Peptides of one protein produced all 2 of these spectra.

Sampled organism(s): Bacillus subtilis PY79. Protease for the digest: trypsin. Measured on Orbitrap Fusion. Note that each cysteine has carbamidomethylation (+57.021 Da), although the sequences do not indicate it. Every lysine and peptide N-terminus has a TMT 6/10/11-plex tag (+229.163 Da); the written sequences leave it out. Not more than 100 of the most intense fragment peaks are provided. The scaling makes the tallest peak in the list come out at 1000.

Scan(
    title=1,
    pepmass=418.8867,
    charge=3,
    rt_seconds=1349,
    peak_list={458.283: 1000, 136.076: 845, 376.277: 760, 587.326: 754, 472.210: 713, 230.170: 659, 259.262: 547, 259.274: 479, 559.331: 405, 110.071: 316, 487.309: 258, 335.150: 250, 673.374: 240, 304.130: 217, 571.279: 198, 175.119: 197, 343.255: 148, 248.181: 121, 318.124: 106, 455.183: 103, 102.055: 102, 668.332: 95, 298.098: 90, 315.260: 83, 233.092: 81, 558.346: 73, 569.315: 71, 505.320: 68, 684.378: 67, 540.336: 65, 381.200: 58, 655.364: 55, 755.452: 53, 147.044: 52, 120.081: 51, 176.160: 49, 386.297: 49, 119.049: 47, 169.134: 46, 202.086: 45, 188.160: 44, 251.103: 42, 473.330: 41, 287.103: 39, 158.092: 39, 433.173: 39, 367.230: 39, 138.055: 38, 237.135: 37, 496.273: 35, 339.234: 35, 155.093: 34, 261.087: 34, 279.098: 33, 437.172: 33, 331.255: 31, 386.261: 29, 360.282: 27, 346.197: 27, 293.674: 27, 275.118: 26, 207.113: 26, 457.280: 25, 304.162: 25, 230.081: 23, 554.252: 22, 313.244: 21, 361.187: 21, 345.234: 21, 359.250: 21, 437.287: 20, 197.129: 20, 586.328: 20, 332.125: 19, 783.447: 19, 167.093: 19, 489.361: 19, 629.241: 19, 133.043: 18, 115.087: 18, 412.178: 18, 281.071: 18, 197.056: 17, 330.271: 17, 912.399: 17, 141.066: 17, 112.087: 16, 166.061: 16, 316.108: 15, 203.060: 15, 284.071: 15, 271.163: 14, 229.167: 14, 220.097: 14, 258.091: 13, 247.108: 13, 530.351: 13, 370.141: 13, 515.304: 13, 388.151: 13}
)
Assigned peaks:
102.06 → Imm-E
110.07 → Imm-H
112.09 → Imm-R-NH3
133.04 → Imm-C(cam)
158.09 → y1-NH3
169.13 → int. PV-CO
175.12 → y1
197.13 → int. PV
230.17 → cleaved tag
237.14 → int. VH
298.10 → int. HC
315.26 → a1
318.12 → y2-NH3
335.15 → y2
343.26 → b1
455.18 → y3-NH3
458.28 → b2
472.21 → y3
554.25 → y4-NH3
559.33 → a3
569.32 → b3-H2O
571.28 → y4
587.33 → b3
668.33 → y5
684.38 → b4
755.45 → a5
783.45 → b5
912.40 → y7
Match: LDEPVHCR
Chance of being right: 99%

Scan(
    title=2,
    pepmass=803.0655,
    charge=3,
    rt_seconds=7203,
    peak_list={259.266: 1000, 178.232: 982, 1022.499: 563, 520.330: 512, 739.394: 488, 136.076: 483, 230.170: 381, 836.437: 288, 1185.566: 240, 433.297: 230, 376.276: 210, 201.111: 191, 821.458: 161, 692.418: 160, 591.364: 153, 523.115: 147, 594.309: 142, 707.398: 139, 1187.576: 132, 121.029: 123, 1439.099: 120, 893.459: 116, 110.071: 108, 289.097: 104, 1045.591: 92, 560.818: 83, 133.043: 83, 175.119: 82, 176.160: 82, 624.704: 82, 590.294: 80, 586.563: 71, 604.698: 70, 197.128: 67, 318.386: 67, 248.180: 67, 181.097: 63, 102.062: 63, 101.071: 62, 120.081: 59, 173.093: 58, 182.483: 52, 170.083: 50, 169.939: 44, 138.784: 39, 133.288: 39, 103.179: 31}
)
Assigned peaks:
101.07 → Imm-Q
133.04 → Imm-C(cam)
136.08 → Imm-Y
173.09 → int. TA
230.17 → cleaved tag
289.10 → int. CQ
376.28 → y1
433.30 → y2
520.33 → y3
591.36 → y4
594.31 → b3
692.42 → y5
707.40 → b4
821.46 → y6
836.44 → b5
893.46 → b6
1022.50 → b7
1185.57 → b8
Match: YNSIEGEYCQIETASGK
Chance of being right: 99%

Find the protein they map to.
Putative aminopeptidase YhfE (yhfE, O07603).

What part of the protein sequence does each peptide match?
YNSIEGEYCQIETASGK (95-111), LDEPVHCR (144-151).

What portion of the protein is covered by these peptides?
Coverage 7% (25/346 residues).